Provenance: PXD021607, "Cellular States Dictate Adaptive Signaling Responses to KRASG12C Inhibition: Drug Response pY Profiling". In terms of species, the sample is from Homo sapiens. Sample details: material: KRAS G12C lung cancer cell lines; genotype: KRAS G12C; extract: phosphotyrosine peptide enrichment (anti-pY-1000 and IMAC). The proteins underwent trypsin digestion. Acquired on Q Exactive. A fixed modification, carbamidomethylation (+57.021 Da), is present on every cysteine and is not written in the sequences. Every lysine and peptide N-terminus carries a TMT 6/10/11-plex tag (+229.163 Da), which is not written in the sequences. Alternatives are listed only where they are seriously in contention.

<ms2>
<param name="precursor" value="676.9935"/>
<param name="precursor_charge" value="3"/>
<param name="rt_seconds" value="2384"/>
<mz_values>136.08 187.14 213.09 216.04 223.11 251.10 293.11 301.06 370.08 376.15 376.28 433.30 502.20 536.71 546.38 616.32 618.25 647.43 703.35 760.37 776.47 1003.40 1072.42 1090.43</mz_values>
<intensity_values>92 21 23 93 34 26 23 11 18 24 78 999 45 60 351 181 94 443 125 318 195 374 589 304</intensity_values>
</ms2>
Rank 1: SPSDSGY(ph)SYETIGK [almost certain, 99%]
PTMs: phosphorylation on Y7
Chemical formula: C80[13C]8H136N17[15N]2O33P
Theoretical neutral mass: 2027.9495 Da
Explained intensity: 94%
Cleavages seen: 10 of 13
Precursor neutral mass: 2027.959 Da
Residues the ladder does not order: S1-D4
Annotation: 136.08 = imm Y | 216.04 = imm Y(ph) | 223.11 = internal-SY-CO | 251.10 = internal-SY | 293.11 = internal-YE | 301.06 = internal-GY(ph) | 376.28 = y1 | 433.30 = y2 | 546.38 = y3 | 616.32 = b4 | 647.43 = y4 | 703.35 = b5 | 760.37 = b6 | 776.47 = y5 | 1003.40 = b7 | 1072.42 = b8-H2O | 1090.43 = b8